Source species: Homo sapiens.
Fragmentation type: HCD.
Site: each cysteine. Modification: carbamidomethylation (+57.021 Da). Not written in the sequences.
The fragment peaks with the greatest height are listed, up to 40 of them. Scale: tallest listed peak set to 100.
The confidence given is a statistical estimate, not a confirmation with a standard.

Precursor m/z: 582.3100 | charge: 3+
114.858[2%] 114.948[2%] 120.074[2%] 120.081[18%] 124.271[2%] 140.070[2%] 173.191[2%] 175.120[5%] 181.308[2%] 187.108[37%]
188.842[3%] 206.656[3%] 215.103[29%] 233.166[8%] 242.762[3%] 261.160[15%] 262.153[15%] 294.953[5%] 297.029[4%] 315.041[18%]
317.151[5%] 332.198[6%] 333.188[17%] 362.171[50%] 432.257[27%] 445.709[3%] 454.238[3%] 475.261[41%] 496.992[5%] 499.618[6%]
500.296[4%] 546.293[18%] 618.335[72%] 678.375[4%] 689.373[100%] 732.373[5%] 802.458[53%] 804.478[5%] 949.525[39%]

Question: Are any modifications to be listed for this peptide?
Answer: Negative.

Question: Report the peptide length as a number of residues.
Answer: Number of residues: 14.

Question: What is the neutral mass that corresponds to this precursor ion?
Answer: Mass (neutral) 1743.908 Da, computed as (m/z − 1.00728) × 3.

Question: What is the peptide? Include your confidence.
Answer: KHCRDVFLAWVASR
Probability: 99%

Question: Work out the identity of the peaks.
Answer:
| m/z | ion |
|---|---|
| 689.373 | y6 |
| 618.335 | y5 |
| 802.458 | y7 |
| 362.171 | int. DVF |
| 949.525 | y8 |
| 187.108 | int. DV-28 |
| 215.103 | int. DV |
| 432.257 | y4 |
| 120.081 | immonium F |
| 333.188 | y3 |
| 261.160 | int. FL |
| 262.153 | y2 |
| 233.166 | int. FL-28 |
| 332.198 | int. FLA |
| 175.120 | y1 |